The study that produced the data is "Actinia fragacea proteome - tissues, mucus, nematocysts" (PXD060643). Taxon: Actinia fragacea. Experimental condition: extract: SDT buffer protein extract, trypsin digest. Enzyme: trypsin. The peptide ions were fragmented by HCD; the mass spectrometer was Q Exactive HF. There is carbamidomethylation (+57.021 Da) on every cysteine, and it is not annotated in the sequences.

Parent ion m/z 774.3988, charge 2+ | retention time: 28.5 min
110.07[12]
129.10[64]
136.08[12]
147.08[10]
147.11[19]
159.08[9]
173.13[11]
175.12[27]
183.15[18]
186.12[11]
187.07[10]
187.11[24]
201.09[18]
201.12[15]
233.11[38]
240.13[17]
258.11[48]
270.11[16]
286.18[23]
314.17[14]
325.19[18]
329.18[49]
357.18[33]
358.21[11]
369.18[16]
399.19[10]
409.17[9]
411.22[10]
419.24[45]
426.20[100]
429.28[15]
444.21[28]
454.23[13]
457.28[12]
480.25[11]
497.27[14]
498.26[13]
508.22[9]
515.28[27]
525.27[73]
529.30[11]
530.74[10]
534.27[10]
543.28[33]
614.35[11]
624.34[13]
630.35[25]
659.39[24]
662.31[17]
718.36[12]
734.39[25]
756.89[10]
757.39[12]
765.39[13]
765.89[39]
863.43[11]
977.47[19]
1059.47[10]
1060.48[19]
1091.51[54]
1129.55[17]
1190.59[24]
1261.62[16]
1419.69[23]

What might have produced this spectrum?
KGTAVNNESIDIMR - 99%

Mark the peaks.
175.12 y1, 186.12 b2, 329.18 GTAV internal, 358.21 b4, 399.19 b8-NH3++, 419.24 y3, 429.28 a5, 444.21 NESI internal, 457.28 b5, 534.27 y4, 734.39 y6, 765.39 parent-H2O++, 765.89 parent-NH3++, 863.43 y7, 977.47 y8, 1091.51 y9, 1129.55 b11, 1190.59 y10, 1261.62 y11, 1419.69 y13

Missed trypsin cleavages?
Yes, 1: after K1.

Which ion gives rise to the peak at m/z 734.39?
m/z 734.39 is due to y6, that is, the last 6 residues (SIDIMR), charge 1+.

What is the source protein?
Uncharacterized protein LOC116295164 (LOC116295164, A0A6P8I1K6, Actinia tenebrosa), residues 111 to 124.